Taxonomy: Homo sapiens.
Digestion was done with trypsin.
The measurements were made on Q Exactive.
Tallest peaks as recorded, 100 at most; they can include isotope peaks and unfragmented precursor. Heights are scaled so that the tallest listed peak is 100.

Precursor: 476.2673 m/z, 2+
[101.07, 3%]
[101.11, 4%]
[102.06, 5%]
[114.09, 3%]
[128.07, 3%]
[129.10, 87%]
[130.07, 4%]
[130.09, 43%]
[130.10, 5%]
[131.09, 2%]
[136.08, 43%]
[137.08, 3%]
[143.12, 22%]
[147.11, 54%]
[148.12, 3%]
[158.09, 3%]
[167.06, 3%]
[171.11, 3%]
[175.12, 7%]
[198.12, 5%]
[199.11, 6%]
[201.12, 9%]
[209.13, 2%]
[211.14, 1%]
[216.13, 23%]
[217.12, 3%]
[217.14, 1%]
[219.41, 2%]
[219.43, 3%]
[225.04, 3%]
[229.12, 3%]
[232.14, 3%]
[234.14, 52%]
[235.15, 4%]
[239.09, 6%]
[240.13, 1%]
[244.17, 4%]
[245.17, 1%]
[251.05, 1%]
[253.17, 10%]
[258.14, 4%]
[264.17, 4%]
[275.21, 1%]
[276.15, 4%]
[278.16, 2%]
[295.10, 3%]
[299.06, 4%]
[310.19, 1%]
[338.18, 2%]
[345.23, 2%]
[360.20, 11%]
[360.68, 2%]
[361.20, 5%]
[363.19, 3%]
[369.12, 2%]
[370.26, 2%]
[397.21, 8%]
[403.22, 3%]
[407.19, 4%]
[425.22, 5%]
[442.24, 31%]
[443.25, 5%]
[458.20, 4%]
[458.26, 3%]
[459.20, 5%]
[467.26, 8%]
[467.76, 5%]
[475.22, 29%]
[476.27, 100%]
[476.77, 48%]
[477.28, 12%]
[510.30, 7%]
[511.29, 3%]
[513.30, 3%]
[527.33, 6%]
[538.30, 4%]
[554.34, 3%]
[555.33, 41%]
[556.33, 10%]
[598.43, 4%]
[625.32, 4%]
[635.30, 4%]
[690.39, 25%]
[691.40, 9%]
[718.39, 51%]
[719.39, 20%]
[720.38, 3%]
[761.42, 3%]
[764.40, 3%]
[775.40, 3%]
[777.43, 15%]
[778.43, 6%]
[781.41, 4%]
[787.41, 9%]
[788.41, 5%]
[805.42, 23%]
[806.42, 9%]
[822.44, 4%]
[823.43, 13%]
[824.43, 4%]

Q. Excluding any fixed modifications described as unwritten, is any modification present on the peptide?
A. Yes, specifically carbamidomethylation on the N-terminus.

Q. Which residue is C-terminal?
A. K (lysine).

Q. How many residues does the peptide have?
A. Residue count: 7.

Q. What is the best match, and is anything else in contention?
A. [Carbamidomethyl]-LRDLYSK, fairly high, 90%

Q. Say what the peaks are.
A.
mz,ion
147.11,y1
234.14,y2
397.21,y3
510.30,y4
625.32,y5
781.41,y6
171.11,b1
442.24,b3
555.33,b4
278.16,b4 2+
718.39,b5
805.42,b6
403.22,b6 2+
129.10,y1-H2O
130.09,y1-NH3
216.13,y2-H2O
217.12,y2-NH3
764.40,y6-NH3
310.19,b2-NH3
425.22,b3-NH3
538.30,b4-NH3
787.41,b6-H2O
143.12,a1
527.33,a4
690.39,a5
777.43,a6
467.26,precursor-H2O 2+
467.76,precursor-NH3 2+
201.12,internal-DL-CO
229.12,internal-DL
101.11,imm K
136.08,imm Y
131.09,y1-NH3 iso1
137.08,imm Y iso1
148.12,y1 iso1
217.14,y2-H2O iso1
235.15,y2 iso1
443.25,b3 iso1
511.29,y4 iso1
556.33,b4 iso1
691.40,a5 iso1
719.39,b5 iso1
778.43,a6 iso1
788.41,b6-H2O iso1
806.42,b6 iso1

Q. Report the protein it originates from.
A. ADAMTS-like protein 1 (ADAMTSL1, Q8N6G6), residues 1092 to 1098 (shared; other genes: 1).

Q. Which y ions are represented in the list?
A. y1, y2, y3, y4, y5 and y6.